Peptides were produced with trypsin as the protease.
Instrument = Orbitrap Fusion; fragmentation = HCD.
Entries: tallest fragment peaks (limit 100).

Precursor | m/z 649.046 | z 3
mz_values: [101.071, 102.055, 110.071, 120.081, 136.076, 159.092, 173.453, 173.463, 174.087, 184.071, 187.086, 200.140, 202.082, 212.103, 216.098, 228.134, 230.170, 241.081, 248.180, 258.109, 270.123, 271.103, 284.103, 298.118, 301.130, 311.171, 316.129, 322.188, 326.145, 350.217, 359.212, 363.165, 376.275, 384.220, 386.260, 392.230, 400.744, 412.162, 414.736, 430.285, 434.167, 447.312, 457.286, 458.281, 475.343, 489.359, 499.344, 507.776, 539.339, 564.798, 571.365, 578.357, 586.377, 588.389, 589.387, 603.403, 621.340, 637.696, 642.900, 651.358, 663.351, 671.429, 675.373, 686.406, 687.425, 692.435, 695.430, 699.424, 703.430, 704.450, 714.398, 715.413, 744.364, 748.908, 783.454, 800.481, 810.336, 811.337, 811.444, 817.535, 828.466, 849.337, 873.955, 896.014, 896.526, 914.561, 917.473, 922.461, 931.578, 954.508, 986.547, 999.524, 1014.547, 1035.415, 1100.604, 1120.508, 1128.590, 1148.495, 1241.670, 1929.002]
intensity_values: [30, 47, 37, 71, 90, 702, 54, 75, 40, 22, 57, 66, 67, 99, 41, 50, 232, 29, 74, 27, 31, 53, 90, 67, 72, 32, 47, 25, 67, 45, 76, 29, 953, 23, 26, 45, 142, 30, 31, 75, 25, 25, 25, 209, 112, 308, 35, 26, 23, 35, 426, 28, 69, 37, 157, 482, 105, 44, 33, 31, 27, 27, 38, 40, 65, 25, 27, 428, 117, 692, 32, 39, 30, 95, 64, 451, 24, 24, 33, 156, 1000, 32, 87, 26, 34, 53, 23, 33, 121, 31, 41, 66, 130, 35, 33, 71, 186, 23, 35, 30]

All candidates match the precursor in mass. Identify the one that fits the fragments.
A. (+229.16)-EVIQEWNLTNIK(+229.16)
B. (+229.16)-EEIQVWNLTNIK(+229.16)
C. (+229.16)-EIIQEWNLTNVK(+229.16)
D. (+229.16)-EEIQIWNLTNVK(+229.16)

Choose A, (+229.16)-EVIQEWNLTNIK(+229.16).

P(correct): 0.99
Explained peaks: 376.275 y1, 489.359 y2, 603.403 y3, 704.450 y4, 817.535 y5, 931.578 y6, 359.212 b1, 458.281 b2, 571.365 b3, 699.424 b4, 828.466 b5, 1014.547 b6, 1128.590 b7, 1241.670 b8, 586.377 y3-NH3, 687.425 y4-NH3, 457.286 y6-H2O++, 811.444 b5-NH3, 430.285 a2, 671.429 a4, 986.547 a6, 200.140 int(NL-CO), 216.098 int(TN), 228.134 int(NL), 258.109 int(QE), 298.118 int(EW-H2O), 301.130 int(WN), 316.129 int(EW), 101.071 imm. Q, 102.055 imm. E, 159.092 imm. W, 230.170 whole tag